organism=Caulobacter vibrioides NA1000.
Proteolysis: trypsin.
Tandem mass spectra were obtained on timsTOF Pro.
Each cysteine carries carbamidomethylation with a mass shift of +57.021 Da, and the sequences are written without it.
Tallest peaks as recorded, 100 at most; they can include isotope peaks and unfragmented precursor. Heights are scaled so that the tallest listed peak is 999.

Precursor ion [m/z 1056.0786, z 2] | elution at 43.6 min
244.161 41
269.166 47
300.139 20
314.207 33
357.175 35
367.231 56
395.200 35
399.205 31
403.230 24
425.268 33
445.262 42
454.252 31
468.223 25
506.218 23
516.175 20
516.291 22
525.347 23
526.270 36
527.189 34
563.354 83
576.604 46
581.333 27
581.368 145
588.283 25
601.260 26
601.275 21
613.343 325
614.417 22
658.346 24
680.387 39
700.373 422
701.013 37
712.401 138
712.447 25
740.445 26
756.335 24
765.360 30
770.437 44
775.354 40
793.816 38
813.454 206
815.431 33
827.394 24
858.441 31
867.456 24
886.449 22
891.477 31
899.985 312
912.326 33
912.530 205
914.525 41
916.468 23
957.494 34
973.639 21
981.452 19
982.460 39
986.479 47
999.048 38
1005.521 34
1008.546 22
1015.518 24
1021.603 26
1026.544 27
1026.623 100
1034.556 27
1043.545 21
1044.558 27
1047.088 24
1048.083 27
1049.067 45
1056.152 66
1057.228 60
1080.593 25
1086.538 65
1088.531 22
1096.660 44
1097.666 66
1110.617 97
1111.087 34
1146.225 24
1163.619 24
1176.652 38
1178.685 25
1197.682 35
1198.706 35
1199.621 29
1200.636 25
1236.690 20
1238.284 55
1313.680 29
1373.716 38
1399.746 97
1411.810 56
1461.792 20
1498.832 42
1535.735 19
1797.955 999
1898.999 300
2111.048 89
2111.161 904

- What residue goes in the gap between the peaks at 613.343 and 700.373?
  The step is 87.030; serine (S) has residue mass 87.032 and matches it.

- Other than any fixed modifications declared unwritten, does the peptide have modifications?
  None.

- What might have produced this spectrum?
  VLTPLGMSDTAIVLSPAQAAR - 99%

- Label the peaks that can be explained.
  b3 314.207 | internal-PLGM 399.205 | y5 516.291 | b6-H2O 563.354 | b6 581.368 | y6 613.343 | y7 700.373 | b7 712.401 | y8 813.454 | y9 912.530 | b10 1015.518 | prec-H2O 2+ 1047.088 | b11 1086.538 | y11 1096.660 | y12 1197.682 | b12 1199.621 | y14 1399.746 | b14 1411.810 | b15 1498.832 | y18 1797.955 | y19 1898.999 | prec 2111.161